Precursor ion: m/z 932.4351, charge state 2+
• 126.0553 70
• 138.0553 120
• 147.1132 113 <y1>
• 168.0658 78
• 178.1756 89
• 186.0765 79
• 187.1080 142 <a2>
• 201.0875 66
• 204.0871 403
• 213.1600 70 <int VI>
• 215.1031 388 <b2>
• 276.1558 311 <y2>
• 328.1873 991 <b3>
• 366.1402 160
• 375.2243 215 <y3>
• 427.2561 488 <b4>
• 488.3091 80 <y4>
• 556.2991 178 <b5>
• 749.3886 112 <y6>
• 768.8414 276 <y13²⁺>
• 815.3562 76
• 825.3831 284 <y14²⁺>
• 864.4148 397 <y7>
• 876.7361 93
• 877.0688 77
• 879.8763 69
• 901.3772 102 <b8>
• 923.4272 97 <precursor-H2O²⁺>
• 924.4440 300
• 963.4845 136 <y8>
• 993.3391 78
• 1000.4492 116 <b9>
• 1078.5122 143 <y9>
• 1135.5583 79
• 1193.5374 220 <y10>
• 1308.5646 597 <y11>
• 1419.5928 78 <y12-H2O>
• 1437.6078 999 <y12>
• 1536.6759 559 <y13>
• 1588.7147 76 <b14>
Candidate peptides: {"DVIVQ(deam)DDDVDC(cam)TLVEK": "99%"}
Modifications: deamidation on Q5 and carbamidomethylation on C11; Chemical formula: C77H126N18O33S; Mass error: +5.4 ppm; Explained intensity: 80%; Cleavages seen: 13 of 15; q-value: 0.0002; Observed mass: 1862.856 Da

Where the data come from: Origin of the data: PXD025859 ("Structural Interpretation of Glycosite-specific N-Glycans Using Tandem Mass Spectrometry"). Sample details: organism: Mus musculus; material: brain; treatment: sialidase. Protease for the digest: trypsin. Tandem mass spectra were obtained on Orbitrap Fusion Lumos by means of HCD fragmentation.